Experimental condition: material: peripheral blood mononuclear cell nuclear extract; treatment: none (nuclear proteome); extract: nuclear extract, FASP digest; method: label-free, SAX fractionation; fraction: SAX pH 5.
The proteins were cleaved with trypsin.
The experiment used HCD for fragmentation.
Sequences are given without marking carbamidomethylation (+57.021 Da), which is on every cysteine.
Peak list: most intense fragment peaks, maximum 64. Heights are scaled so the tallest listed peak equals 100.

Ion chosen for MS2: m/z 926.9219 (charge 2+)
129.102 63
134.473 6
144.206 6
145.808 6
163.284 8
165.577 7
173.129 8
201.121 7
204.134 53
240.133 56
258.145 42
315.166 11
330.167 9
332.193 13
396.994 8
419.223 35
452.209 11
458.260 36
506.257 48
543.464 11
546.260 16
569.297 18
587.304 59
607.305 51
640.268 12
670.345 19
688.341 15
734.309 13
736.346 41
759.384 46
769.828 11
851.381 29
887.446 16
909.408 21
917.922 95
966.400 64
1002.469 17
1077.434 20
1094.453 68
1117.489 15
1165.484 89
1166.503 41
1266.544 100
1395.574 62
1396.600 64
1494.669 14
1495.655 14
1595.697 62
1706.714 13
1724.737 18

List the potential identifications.
KETVETAQDDETSSQGK - confident

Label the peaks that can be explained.
204.134 -> y2, 332.193 -> y3, 419.223 -> y4, 506.257 -> y5, 607.305 -> y6, 736.346 -> y7, 851.381 -> y8, 966.400 -> y9, 1094.453 -> y10, 1165.484 -> y11, 1266.544 -> y12, 1395.574 -> y13, 1494.669 -> y14, 1595.697 -> y15, 1724.737 -> y16, 258.145 -> b2, 458.260 -> b4, 587.304 -> b5, 688.341 -> b6, 759.384 -> b7, 887.446 -> b8, 1002.469 -> b9, 1117.489 -> b10, 1706.714 -> b16, 129.102 -> y1-H2O, 315.166 -> y3-NH3, 1077.434 -> y10-NH3, 240.133 -> b2-H2O, 569.297 -> b5-H2O, 670.345 -> b6-H2O, 917.922 -> prec-H2O^2, 173.129 -> int TV-CO, 201.121 -> int TV, 330.167 -> int ETV